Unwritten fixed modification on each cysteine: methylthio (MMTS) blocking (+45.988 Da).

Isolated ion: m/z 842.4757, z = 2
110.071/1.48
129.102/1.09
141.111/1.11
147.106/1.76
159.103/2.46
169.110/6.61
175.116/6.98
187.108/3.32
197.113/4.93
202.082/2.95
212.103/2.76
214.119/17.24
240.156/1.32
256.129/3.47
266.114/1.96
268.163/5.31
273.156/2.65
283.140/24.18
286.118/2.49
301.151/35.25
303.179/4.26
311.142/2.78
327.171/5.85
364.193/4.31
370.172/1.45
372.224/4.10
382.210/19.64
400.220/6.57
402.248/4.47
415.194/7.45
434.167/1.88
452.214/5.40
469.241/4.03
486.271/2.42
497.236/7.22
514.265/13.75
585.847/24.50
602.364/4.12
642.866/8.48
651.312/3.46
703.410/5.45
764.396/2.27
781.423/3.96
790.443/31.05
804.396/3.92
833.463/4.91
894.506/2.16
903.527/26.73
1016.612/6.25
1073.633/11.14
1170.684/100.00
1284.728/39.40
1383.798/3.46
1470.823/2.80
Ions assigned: y2 +QR 303.179 | y3 +V 402.248 | y5 +SI 602.364 | y6 +T 703.410 | y7 +S 790.443 | y8 +I 903.527 | y9 +L 1016.612 | y10 +G 1073.633 | y11 +P 1170.684 | y11^2+ 585.847 | y12 +N 1284.728 | y12^2+ 642.866 | y13 +V 1383.798 | y14 +S 1470.823 | b2 +VN 214.119 | b3 +S 301.151 | b4 +V 400.220 | b5 +N 514.265 | b8 +PGL 781.423 | b9 +I 894.506 | b3-H2O 283.140 | b4-H2O 382.210 | b5-NH3 497.236 | b7-NH3 651.312 | b8-NH3 764.396 | a3 273.156 | a4 372.224 | a5 486.271 | prec-H2O^2+ 833.463 | internal SV 187.108 | internal NS 202.082 | internal NP 212.103 | internal NSVN 415.194
Match: VNSVNPGLISTSIVQR 0.99
Mods: none; Formula: C72H126N22O24; Theoretical neutral mass: 1682.9315 Da; Mass error: +3.2 ppm; Share of listed intensity explained: 86%; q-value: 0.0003; Observed mass: 1682.937 Da

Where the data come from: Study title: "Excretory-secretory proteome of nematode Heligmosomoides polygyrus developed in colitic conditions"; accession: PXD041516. The origin of the sample is Heligmosomoides polygyrus bakeri. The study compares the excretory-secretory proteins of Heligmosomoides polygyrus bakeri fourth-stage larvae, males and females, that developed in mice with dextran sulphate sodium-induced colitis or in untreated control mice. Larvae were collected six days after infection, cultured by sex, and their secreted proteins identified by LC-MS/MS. Sample details: material: excretory-secretory products; time: L4 stage (6 days post infection). The digestion used trypsin. For these measurements the instrument was LTQ Orbitrap Elite.